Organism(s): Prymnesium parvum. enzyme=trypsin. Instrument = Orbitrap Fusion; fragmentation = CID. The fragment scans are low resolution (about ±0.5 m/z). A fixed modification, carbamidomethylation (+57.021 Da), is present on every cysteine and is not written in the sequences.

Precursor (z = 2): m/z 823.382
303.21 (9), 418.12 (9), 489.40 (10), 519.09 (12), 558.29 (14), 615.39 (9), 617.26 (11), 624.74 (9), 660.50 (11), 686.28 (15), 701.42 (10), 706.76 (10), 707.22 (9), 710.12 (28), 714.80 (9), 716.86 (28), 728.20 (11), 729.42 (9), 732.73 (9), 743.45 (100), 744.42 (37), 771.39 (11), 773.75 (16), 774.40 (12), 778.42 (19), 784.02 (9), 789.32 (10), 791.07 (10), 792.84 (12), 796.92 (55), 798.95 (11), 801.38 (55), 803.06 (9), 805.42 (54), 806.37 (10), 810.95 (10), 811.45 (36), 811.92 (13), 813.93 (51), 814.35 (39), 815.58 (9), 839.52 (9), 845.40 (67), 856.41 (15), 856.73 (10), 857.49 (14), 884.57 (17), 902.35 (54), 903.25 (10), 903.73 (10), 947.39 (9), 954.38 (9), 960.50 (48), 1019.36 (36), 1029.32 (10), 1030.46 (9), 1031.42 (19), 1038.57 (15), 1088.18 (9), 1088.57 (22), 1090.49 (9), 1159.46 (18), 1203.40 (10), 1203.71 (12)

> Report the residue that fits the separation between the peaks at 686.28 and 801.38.
For a gap of 115.10, the match is aspartate (D), with residue mass 115.03.

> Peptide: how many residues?
Its length is 15 residues.

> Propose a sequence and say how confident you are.
- MLLEAGADPMQADQR [0.99]

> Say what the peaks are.
303.21 y2 | 418.12 y3 | 558.29 b5 | 615.39 b6 | 617.26 y5 | 686.28 b7 | 701.42 y13 2+ | 801.38 b8 | 813.93 p-H2O 2+ | 845.40 y7 | 960.50 y8 | 1031.42 y9 | 1088.57 y10 | 1159.46 y11

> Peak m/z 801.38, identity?
You are looking at b8 at m/z 801.38, which corresponds to the first 8 residues (MLLEAGAD), charge 1+.